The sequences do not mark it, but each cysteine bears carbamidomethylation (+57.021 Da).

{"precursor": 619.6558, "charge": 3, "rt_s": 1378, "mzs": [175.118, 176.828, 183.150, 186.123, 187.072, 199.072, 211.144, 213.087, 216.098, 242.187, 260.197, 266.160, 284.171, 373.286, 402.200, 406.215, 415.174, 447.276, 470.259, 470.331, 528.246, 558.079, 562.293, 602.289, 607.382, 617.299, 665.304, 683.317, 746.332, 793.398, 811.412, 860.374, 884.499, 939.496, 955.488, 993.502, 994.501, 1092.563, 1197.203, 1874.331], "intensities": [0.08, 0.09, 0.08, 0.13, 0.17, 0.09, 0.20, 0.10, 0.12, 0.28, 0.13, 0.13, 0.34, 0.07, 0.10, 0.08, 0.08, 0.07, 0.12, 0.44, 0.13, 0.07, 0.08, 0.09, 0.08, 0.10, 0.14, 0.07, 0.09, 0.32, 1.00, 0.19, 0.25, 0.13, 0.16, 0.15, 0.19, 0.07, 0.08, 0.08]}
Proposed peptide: SGKETNENINYHPLIK, probability 99%
Mods: none
Elemental formula: C81H129N23O27
Calculated monoisotopic mass: 1855.9428 Da
Explained intensity: 29%
Precursor neutral mass: 1855.946 Da
Order taken from the database: S1-E4, T5-N6, N10-Y11, I15-K16
Fragment assignments: 242.187 -> y2-H2O | 260.197 -> y2 | 373.286 -> y3 | 402.200 -> b4 | 415.174 -> NYH internal | 470.331 -> y4 | 607.382 -> y5 | 617.299 -> b6 | 746.332 -> b7 | 860.374 -> b8 | 884.499 -> y7

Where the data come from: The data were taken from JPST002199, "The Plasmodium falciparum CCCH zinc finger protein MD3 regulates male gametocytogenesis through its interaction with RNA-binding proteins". The sample: organism: Plasmodium falciparum. For digestion, trypsin was used. Precursors were fragmented using HCD.